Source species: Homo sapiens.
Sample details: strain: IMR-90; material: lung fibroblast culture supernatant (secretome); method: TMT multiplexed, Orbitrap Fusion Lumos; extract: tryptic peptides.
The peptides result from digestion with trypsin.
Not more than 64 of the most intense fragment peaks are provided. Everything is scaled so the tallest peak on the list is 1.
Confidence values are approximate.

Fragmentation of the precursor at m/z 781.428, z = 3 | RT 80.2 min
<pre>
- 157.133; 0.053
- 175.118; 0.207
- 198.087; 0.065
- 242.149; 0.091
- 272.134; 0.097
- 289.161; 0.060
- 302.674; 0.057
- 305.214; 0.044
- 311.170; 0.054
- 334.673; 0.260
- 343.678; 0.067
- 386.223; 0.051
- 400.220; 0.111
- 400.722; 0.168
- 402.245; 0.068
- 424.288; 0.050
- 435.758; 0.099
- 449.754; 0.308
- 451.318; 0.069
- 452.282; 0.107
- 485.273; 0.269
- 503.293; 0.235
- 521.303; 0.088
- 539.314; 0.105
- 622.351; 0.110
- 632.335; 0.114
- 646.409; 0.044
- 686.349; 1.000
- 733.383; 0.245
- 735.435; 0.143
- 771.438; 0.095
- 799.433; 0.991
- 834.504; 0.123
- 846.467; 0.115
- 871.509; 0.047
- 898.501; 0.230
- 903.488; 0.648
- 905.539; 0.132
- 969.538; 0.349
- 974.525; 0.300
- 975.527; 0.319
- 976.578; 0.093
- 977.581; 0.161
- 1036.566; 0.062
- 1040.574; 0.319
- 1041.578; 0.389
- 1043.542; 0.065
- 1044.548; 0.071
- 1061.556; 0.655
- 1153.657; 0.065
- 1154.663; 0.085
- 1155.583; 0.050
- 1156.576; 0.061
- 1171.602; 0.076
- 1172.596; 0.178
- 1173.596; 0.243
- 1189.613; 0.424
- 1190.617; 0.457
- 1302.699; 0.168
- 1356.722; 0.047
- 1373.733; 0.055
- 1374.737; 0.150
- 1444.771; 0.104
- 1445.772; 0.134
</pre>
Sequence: [TMTpro]-FSM[Oxidation]LVAAIQSAGLTETLNR (high, 99%)
Modified residues: a TMTpro tag on the N-terminus and oxidation on M3
Chemical formula: C96[13C]7H173N25[15N]2O32S
Bonds covered: 18 of 18
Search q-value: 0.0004
Organism: Homo sapiens
Neutral mass: 2341.262 Da
Labelled peaks:
175.118: y1
289.161: y2
402.245: y3
503.293: y4
632.335: y5
733.383: y6
846.467: y7
903.488: y8
974.525: y9
1061.556: y10
1189.613: y11
1302.699: y12
1373.733: y13
1444.771: y14
452.282: b1
539.314: b2
686.349: b3
799.433: b4
898.501: b5
969.538: b6
1040.574: b7
1153.657: b8
272.134: y2-NH3
1043.542: y10-H2O
1171.602: y11-H2O
1172.596: y11-NH3
521.303: b2-H2O
622.351: b3-CH4SO
735.435: b4-CH4SO
834.504: b5-CH4SO
905.539: b6-CH4SO
976.578: b7-CH4SO
424.288: a1
771.438: a4
242.149: internal IQ
400.220: internal AIQS
305.214: intact tag
975.527: y9 M+1
1041.578: b7 M+1
1044.548: y10-H2O M+1
1154.663: b8 M+1
1173.596: y11-NH3 M+1
1190.617: y11 M+1
1445.772: y14 M+1